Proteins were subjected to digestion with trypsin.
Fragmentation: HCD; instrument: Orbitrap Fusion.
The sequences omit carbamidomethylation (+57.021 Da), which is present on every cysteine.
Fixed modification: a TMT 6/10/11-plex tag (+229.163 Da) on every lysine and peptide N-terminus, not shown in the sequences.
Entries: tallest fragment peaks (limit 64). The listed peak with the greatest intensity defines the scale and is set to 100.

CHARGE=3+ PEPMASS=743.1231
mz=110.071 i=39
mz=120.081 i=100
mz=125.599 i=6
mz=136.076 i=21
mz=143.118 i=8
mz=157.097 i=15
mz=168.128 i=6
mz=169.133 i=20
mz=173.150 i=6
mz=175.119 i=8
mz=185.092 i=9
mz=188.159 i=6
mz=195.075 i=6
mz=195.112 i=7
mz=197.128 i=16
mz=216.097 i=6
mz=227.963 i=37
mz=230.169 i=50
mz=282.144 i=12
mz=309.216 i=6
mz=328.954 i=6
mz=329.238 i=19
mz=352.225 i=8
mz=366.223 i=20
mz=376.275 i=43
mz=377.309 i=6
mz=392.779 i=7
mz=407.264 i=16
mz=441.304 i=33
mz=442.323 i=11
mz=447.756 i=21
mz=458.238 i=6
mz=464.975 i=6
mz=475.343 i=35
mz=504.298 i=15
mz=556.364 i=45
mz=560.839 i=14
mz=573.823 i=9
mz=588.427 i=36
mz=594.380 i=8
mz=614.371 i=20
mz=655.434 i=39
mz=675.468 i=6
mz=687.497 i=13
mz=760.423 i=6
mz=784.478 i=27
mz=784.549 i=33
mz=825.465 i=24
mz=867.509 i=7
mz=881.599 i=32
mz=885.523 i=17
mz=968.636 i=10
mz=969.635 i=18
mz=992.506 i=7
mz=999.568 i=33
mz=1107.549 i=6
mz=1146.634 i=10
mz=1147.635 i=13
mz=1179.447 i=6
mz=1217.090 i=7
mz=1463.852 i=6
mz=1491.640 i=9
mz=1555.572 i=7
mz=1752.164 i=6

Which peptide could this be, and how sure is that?
* VLNVETNFISPPVIVK (confidence 99%)

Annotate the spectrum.
imm. F at 120.081 | intact tag at 230.169 | b3 at 556.364 | y1 at 376.275 | b4 at 655.434 | y3 at 588.427 | y2 at 475.343 | y6²⁺ at 441.304 | b7 at 999.568 | y5 at 784.549 | y6 at 881.599 | b5 at 784.478 | int PV-CO at 169.133 | b1 at 329.238 | b6 at 885.523 | int PV at 197.128 | int PPVI at 407.264 | int SP-CO at 157.097 | y4 at 687.497 | b8 M+1 at 1147.635 | int SPP at 282.144 | b2 at 442.323 | b8 at 1146.634 | y7 at 968.636 | int SP at 185.092 | b6-H2O at 867.509 | int PP at 195.112 | y5²⁺ at 392.779 | int TN at 216.097

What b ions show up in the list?
b1, b2, b3, b4, b5, b6, b7 and b8.

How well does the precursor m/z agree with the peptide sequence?
Calculated m/z: 743.1204; error: +3.6 ppm.

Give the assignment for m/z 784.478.
m/z 784.478 = b5; the first 5 residues (VLNVE), charge 1+.

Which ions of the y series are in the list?
y1, y2, y3, y4, y5, y6 and y7.